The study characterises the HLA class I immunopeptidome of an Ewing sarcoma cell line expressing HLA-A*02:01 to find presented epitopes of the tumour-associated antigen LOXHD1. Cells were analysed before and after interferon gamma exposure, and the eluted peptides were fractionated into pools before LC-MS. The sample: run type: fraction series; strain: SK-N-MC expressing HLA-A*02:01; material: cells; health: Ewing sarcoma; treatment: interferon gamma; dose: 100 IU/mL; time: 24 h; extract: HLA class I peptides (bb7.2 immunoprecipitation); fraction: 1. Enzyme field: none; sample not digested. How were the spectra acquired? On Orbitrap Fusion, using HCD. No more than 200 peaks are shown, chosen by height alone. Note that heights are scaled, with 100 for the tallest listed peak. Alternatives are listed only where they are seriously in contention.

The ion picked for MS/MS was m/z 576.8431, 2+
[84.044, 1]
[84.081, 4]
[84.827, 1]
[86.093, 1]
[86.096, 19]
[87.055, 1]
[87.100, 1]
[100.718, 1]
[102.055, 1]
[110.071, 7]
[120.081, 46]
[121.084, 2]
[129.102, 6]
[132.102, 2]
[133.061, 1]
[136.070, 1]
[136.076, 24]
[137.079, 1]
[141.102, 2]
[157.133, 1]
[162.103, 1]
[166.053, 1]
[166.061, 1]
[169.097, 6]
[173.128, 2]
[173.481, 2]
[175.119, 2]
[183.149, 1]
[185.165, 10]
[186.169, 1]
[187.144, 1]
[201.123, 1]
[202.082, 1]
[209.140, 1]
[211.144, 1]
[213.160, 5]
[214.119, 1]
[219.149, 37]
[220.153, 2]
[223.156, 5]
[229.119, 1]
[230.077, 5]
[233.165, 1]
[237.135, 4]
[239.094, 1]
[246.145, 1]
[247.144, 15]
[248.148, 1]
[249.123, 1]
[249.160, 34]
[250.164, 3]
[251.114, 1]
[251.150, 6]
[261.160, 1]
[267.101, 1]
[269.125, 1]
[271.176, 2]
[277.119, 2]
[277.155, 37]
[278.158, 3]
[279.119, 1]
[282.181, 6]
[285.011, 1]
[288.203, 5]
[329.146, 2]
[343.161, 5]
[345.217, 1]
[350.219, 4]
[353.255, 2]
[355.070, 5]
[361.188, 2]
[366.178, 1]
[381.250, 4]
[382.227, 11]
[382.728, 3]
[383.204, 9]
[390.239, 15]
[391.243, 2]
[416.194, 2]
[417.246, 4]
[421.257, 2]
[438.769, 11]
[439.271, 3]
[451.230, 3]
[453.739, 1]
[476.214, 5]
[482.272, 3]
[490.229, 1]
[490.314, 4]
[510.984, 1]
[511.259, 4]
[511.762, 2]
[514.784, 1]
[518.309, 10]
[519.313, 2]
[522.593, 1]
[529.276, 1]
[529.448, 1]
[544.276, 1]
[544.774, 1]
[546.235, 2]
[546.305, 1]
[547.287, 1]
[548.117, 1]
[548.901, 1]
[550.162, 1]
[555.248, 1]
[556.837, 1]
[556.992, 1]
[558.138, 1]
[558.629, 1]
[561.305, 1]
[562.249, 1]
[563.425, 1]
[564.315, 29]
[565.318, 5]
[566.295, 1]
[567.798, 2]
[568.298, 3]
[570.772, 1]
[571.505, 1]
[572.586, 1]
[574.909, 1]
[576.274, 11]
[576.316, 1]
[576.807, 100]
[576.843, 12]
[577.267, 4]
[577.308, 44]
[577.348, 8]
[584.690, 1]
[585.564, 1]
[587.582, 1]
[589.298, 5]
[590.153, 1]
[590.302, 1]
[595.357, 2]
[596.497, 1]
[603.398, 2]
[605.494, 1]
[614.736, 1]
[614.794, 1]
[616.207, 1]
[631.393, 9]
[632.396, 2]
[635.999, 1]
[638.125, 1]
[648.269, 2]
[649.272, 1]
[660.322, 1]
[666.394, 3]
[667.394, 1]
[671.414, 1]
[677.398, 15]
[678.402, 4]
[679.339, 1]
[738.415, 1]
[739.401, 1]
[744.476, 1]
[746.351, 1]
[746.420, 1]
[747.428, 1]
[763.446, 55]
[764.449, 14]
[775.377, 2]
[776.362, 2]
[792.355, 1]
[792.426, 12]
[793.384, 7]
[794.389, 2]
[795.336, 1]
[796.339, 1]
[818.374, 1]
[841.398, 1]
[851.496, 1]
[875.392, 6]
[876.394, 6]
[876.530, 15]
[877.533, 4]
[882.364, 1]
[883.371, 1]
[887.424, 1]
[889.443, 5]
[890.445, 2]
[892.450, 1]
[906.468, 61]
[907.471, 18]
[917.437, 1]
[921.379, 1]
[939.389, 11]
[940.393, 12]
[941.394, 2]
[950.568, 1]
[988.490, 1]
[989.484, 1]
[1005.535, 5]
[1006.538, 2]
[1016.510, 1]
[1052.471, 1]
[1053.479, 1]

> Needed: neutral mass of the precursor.
First m/z − 1.00728, then × 2: 1151.672 Da.

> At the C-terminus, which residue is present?
The residue is asparagine (N).

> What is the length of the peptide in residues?
It has 10 residues.

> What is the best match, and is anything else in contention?
* YLLPAIVHIN (secure)

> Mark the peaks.
mz,ion
86.096,imm(L/I)
87.055,imm(N)
87.100,imm(L/I) M+1
110.071,imm(H)
133.061,y1+
136.076,imm(Y)
137.079,imm(Y) M+1
229.119,y2-NH3+
246.145,y2+
249.160,a2+
250.164,a2+ M+1
277.155,b2+
278.158,b2+ M+1
282.181,internal-LPA
350.219,internal-IVH
366.178,y3-NH3+
381.250,internal-PAIV
382.227,y7++
382.728,y7++ M+1
383.204,y3+
390.239,b3+
391.243,b3+ M+1
421.257,internal-AIVH
438.769,y8++
439.271,y8++ M+1
482.272,y4+
518.309,internal-PAIVH
519.313,internal-PAIVH M+1
576.843,prec++
577.348,prec++ M+1
595.357,y5+
631.393,internal-PAIVHI
632.396,internal-PAIVHI M+1
666.394,y6+
667.394,y6+ M+1
671.414,b6+
746.420,y7-NH3+
747.428,y7-NH3+ M+1
763.446,y7+
764.449,y7+ M+1
876.530,y8+
877.533,y8+ M+1
Looks chimeric with: FVNDIFERI [z=2] - y1+ 132.102, b2+ 247.144, y2+ 288.203, b3+ 361.188, y3+ 417.246, b4+ 476.214, y4+ 564.315, b5+ 589.298, y5+ 677.398, y6+ 792.426, y7+ 906.468, y8+ 1005.535